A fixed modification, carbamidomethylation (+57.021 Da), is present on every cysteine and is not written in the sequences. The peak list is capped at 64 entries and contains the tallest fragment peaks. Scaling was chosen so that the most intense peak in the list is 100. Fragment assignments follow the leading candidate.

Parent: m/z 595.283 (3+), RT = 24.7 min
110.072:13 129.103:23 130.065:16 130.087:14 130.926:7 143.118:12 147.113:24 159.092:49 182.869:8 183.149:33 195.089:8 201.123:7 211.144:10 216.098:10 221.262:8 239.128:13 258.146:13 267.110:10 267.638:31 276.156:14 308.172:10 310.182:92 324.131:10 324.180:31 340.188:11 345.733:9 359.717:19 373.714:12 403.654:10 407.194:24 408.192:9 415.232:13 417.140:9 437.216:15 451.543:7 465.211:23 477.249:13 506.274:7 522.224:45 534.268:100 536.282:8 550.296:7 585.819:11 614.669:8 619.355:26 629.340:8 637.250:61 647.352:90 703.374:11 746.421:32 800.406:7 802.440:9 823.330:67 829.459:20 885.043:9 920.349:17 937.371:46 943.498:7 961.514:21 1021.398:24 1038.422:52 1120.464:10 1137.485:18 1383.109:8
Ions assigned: {"110.072": "imm(H)", "129.103": "y1-H2O", "130.087": "y1-NH3", "147.113": "y1", "159.092": "imm(W)", "183.149": "a2", "195.089": "internal-HG", "201.123": "internal-VT", "211.144": "b2", "216.098": "internal-TN", "239.128": "b4(2+)", "258.146": "y2-H2O", "267.110": "internal-EH", "267.638": "b5(2+)", "276.156": "y2", "308.172": "internal-HGI", "324.131": "internal-EHG", "324.180": "b6(2+)", "340.188": "b3", "373.714": "b7(2+)", "403.654": "y6-NH3(2+)", "407.194": "y3", "415.232": "b8-H2O(2+)", "417.140": "internal-WDD", "437.216": "internal-IEHG", "477.249": "b4", "506.274": "a5", "522.224": "y4", "534.268": "b5", "619.355": "a6", "629.340": "b6-H2O", "637.250": "y5", "647.352": "b6", "746.421": "b7", "823.330": "y6", "829.459": "b8-H2O", "920.349": "y7-NH3", "937.371": "y7", "943.498": "b9-H2O", "961.514": "b9", "1021.398": "y8-NH3", "1038.422": "y8", "1120.464": "y9-NH3", "1137.485": "y9"}
Hits:
- PIEHGIVTNWDDMEK (secure, 99%)
Modified residues: none
Calculated mass: 1782.8247 Da
Share of listed intensity explained: 79%
Species: Saccharomyces cerevisiae
Precursor neutral mass: 1782.827 Da
Specificity: one end was not made by the enzyme
Stretches of unproven order: P1-I2

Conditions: Taxonomy: Saccharomyces cerevisiae. Experimental condition: material: affinity-purified protein complexes from cell lysate; medium: YPD rich medium; time: grown to OD600 1.0; extract: anti-FLAG or IgG bead affinity purification, on-bead trypsin digest. Enzymatic digestion was performed using trypsin. Setup: Q Exactive HF, HCD.